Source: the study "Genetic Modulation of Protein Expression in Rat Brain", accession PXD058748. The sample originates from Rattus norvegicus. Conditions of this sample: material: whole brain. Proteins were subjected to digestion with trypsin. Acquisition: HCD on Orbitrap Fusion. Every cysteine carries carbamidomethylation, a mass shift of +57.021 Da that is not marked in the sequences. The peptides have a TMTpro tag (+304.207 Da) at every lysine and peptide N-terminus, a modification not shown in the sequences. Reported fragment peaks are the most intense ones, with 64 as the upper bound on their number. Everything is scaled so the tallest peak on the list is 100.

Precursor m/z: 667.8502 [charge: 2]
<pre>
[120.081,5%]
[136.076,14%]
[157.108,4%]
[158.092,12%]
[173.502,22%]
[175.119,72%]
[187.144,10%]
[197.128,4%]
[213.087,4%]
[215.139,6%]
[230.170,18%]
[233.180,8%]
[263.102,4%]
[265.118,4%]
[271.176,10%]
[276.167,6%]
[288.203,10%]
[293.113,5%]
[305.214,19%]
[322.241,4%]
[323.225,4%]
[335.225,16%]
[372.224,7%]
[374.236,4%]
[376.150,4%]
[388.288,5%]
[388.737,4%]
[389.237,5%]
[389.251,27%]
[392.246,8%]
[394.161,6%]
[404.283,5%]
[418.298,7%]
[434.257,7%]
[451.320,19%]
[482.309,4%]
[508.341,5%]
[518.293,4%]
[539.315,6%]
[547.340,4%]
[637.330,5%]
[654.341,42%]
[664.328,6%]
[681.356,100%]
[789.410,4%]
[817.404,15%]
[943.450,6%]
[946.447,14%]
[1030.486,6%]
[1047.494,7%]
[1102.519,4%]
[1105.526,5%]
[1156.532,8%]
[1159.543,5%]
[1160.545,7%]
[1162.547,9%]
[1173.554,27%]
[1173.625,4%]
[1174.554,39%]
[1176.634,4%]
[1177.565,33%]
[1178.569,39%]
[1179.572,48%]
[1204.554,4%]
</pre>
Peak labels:
  175.119 y1
  288.203 y2
  389.251 y3
  518.293 y4
  681.356 y5
  943.450 y7
  392.246 b1
  539.315 b2
  654.341 b3
  817.404 b4
  946.447 b5
  1047.494 b6
  157.108 y1-H2O
  158.092 y1-NH3
  271.176 y2-NH3
  372.224 y3-NH3
  664.328 y5-NH3
  789.410 a4
  187.144 internal TL-CO
  197.128 internal TL-H2O
  215.139 internal TL
  263.102 internal FD
  265.118 internal YE-CO
  293.113 internal YE
  376.150 internal YET-H2O
  394.161 internal YET
  120.081 imm(F)
  136.076 imm(Y)
  305.214 cleaved tag
Peptide candidates:
1. SFDYETLR | confident
Calculated monoisotopic mass: 1333.6839 Da
Matched intensity: 52%
Bond coverage: 7 of 7
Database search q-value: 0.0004
Organism: Rattus norvegicus
Observed mass: 1333.686 Da